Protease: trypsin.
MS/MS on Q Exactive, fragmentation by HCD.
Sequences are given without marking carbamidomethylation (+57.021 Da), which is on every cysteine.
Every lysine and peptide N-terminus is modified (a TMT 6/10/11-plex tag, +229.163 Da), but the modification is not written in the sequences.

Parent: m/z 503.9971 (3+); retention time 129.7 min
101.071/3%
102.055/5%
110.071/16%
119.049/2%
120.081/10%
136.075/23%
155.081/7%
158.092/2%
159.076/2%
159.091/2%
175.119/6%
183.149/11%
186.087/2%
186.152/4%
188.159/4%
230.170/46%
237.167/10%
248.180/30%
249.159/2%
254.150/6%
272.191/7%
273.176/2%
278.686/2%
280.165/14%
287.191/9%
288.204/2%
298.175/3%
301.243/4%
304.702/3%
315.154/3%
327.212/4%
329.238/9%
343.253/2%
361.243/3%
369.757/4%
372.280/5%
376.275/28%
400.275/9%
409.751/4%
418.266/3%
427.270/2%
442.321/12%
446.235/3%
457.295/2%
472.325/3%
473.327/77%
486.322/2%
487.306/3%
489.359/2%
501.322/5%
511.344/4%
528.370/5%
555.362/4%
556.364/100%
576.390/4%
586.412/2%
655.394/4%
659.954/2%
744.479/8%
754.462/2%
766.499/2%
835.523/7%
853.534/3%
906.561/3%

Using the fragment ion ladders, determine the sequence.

With m/z 503.9971 and charge 3+, the precursor has a neutral mass of 1508.969 Da.

y ladder as read from the C-terminus, with water plus a proton (19.018) as the base:
y1 376.275: +357.257 = K(+229.16)
y2 473.327: +97.052 = P
y3 586.412: +113.085 = L/I
y5 744.479: +158.067 = possibly A + S, or G + T
Step from the last y ion to MH+: 765.50 = a gap that this step does not resolve

The b series goes from the N-terminus, and its starting value is a proton (1.007):
b1 329.238: +328.231 = V with the terminal +229.16
b2 442.321: +113.083 = L/I
b3 556.364: +114.043 = N
b5 766.499: +210.135 = possibly L/I + P
b6 853.534: +87.035 = S

Joining the ladders at b 853.534 and y 586.412: 71.04 = A

Putting the steps together: VLN[gap 210.135]SALPK. This is not a full sequence. Read L as L or I.

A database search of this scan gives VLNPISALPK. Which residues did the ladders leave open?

210.135 = PI (calculated 210.137)
The whole peptide comes to 1508.970 Da, against 1508.969 measured.

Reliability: confident, 99%
Assigned peaks: y1+ (376.275) | y2+ (473.327) | y2++ (237.167) | y3+ (586.412) | y5+ (744.479) | b1+ (329.238) | b2+ (442.321) | b3+ (556.364) | b5+ (766.499) | b6+ (853.534) | b6-H2O+ (835.523) | b7-H2O+ (906.561) | a1+ (301.243) | a3+ (528.370) | internal SA (159.076) | internal PIS-H2O (280.165) | internal PIS (298.175) | cleaved tag (230.170)